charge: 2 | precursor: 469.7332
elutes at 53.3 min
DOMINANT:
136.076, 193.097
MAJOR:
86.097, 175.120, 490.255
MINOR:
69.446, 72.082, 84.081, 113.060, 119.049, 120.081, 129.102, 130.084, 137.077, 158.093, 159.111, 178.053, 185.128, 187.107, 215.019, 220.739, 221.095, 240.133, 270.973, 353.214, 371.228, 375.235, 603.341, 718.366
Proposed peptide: GYDLDSLR, 99%
Chemical formula: C40H63N11O15
Monoisotopic mass: 937.4505 Da
Matched intensity: 59%
Bond coverage: 5 of 7
From protein: ABC transporter, ATP-binding/permease protein (SP_2073, A0A0H2US37)
Species: Streptococcus pneumoniae
Observed mass: 937.452 Da
Assigned peaks:
- 193.097: a2+
- 136.076: Y immonium
- 86.097: L/I immonium
- 175.120: y1+
- 490.255: y4+
- 375.235: y3+
- 603.341: y5+
- 221.095: b2+
- 718.366: y6+
- 158.093: y1-NH3+

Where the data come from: Sample: Streptococcus pneumoniae TIGR4. The study checks for ribosomal protein bL27 and its N-terminal processing in purified 70S ribosomes of Streptococcus pneumoniae. Ribosomes from wild-type TIGR4 are compared with those from a TIGR4 mutant lacking the Prp protease, one run each. Sample details: strain: TIGR4; material: purified 70S ribosome; extract: in-gel trypsin digest, three gel slices. Digestion of the proteins employed trypsin. Data were collected on Q Exactive HF.